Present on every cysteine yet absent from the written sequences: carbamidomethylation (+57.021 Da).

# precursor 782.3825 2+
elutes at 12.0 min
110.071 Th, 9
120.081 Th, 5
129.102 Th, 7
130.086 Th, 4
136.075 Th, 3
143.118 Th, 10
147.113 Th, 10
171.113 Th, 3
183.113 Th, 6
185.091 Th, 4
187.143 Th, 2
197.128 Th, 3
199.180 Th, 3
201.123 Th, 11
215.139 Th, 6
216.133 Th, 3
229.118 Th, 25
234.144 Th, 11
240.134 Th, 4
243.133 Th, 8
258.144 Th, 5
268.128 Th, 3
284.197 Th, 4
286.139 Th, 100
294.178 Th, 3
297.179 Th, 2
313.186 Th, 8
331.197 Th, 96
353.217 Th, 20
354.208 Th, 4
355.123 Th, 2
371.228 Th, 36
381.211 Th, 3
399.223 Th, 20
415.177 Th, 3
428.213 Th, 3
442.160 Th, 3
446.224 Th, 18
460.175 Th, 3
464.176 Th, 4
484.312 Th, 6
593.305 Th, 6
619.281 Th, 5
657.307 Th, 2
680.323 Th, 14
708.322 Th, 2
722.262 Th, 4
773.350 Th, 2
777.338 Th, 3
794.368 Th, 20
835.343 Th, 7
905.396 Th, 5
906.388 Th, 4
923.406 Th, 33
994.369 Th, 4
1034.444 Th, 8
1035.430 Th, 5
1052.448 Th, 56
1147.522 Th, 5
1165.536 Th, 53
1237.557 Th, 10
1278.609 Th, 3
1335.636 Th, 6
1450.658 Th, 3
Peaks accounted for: {"y1+ +K": 147.113, "y2+ +S": 234.144, "y3+ +P": 331.197, "y4+ +D": 446.224, "y6+ +SF": 680.323, "y7+ +N": 794.368, "y8+ +E": 923.406, "y9+ +E": 1052.448, "y10+ +L": 1165.536, "y11+ +L": 1278.609, "y12+ +G": 1335.636, "y13+ +D": 1450.658, "b2+ +LD": 229.118, "b3+ +G": 286.139, "b4+ +L": 399.223, "y1-H2O+": 129.102, "y1-NH3+": 130.086, "y2-H2O+": 216.133, "y3-H2O+": 313.186, "y4-H2O+": 428.213, "y7-NH3+": 777.338, "y8-H2O+": 905.396, "y8-NH3+": 906.388, "y9-H2O+": 1034.444, "y9-NH3+": 1035.430, "y10-H2O+": 1147.522, "b3-H2O+": 268.128, "b4-H2O+": 381.211, "a2+": 201.123, "a3+": 258.144, "a4+": 371.228, "int. GL-CO": 143.118, "int. GL": 171.113, "int. PS": 185.091, "int. LE-CO": 215.139, "int. LE": 243.133, "int. GLL": 284.197, "int. NSFD": 464.176, "imm(F)": 120.081}
Proposed sequence: LDGLLEENSFDPSK
Certainty: 99%
Molecular formula: C68H106N16O26; Theoretical neutral mass: 1562.7464 Da; Bonds covered: 12 of 13; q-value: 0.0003; Observed mass: 1562.750 Da; Stretches of unproven order: S9-F10

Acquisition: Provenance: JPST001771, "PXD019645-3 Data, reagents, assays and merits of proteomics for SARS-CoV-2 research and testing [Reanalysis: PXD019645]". Conditions of this sample: material: cells. The protein sample was treated with trypsin for digestion. Instrument | Orbitrap Fusion Lumos.